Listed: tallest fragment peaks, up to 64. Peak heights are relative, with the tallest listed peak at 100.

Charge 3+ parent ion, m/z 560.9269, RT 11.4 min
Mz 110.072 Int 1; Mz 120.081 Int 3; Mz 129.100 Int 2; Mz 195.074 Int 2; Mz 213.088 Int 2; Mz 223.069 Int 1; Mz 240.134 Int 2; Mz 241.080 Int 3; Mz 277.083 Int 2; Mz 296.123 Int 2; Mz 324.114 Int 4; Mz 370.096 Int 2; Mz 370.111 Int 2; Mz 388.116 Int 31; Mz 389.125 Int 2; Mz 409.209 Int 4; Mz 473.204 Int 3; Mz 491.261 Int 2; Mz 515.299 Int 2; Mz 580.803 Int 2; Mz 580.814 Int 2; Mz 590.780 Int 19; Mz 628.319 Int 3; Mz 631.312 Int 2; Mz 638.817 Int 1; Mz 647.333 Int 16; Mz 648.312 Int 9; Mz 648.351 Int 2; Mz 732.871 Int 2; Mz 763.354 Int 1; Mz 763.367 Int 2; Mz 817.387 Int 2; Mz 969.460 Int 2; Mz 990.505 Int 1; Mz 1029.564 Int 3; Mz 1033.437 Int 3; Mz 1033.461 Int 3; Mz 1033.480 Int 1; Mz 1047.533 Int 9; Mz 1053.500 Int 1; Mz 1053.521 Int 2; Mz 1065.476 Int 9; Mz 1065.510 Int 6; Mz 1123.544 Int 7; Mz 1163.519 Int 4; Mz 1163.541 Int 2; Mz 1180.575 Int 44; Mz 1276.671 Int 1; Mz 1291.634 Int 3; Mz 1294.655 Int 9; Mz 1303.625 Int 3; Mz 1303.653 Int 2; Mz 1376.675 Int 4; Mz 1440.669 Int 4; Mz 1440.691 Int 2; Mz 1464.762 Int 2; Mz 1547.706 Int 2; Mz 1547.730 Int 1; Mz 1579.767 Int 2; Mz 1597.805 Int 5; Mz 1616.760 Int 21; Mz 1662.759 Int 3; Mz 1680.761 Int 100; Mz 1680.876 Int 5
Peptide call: [-17.0265]-QEM[+15.9949]IGGFRDTREKD - 0.99
Modified residues: cyclisation to pyroglutamate on the N-terminus and oxidation on M3 | Elemental formula: C69H109N21O26S | Precursor mass error: +0.9 ppm | Bond coverage: 7 of 13 | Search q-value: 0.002 | Protein: Complement C3 (C3, Q2UVX4) | Position in protein: 1126-1139
What each peak is: 763.354 (y6), 1123.544 (y9), 1180.575 (y10), 590.780 (y10(2+)), 647.333 (y11(2+)), 1440.691 (y12), 241.080 (b2), 388.116 (b3), 1033.437 (b9), 1547.730 (b13), 631.312 (y5-17), 1163.541 (y10-17), 638.817 (y11-17(2+)), 223.069 (b2-18), 370.111 (b3-18), 213.088 (a2), 1680.761 (prec), 120.081 (imm(F))

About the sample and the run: The sample originates from Homo sapiens. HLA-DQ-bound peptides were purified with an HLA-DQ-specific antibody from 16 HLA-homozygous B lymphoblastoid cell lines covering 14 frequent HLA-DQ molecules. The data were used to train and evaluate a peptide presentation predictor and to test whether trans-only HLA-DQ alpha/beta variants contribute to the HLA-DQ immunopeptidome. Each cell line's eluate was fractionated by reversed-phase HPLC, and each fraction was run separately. Note that the peptides were measured with no protease digestion. Run on TripleTOF 5600.